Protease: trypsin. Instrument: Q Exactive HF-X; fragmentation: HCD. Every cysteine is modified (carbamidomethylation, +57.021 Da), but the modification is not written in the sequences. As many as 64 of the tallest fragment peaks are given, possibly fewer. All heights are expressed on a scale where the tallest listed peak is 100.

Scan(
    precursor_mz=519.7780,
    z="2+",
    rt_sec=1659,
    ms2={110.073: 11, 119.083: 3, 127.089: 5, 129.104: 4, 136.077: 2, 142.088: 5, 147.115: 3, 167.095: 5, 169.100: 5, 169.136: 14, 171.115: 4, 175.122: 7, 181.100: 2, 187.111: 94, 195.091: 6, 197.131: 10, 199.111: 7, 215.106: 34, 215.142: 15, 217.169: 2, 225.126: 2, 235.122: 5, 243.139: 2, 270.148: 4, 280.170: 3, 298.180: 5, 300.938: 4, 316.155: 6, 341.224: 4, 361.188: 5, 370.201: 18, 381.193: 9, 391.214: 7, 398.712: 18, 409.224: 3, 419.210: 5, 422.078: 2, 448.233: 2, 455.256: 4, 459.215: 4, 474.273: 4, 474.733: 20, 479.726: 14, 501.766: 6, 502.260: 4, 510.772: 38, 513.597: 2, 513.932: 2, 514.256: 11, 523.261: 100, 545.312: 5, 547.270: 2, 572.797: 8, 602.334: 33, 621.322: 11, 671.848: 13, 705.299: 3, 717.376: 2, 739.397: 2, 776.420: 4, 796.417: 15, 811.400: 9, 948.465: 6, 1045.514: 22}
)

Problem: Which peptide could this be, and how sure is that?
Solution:
  EIGHGALGER - 99%

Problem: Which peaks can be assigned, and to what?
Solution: precursor-H2O++ (510.77), y6 (602.33), y8++ (398.71), y7++ (370.20), y8 (796.42), a2 (215.14), Imm-H (110.07), y1 (175.12), y3 (361.19), y5 (545.31), b4-H2O (419.21), y9++ (455.26), y4 (474.27), b2-H2O (225.13), b6-H2O (547.27), b2 (243.14), y7 (739.40), b8-H2O (717.38)

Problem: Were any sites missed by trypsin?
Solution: Zero.

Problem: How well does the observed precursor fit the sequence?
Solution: The mass error is +15.4 ppm, as the calculated m/z is 519.7700.

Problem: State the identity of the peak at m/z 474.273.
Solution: The ion y4 accounts for m/z 474.273: the last 4 residues (LGER), charge 1+.